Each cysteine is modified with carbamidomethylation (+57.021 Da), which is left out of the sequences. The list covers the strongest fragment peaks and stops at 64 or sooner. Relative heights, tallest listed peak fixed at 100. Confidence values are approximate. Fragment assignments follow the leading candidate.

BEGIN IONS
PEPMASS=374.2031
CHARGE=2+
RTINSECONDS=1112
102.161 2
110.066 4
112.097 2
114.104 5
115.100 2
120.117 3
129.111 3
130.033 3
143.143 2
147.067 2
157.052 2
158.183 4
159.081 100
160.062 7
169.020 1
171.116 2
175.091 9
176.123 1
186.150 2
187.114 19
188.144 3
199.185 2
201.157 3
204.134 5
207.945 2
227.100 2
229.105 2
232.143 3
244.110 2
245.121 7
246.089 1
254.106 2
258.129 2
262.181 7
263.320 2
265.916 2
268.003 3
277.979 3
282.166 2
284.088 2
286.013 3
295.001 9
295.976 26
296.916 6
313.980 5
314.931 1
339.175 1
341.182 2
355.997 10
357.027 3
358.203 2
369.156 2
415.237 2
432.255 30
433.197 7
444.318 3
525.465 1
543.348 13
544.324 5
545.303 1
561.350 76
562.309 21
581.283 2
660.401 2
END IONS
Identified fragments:
432.26 y4+
245.12 y2-NH3+
358.20 y3-NH3+
415.24 y4-NH3+
Shortlist:
1. SVEGLSR | 0.60
Neutral mass: 746.392 Da

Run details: Conditions of this sample: run type: standard. Fragmentation mode: HCD. These are synthetic peptides, not a digest.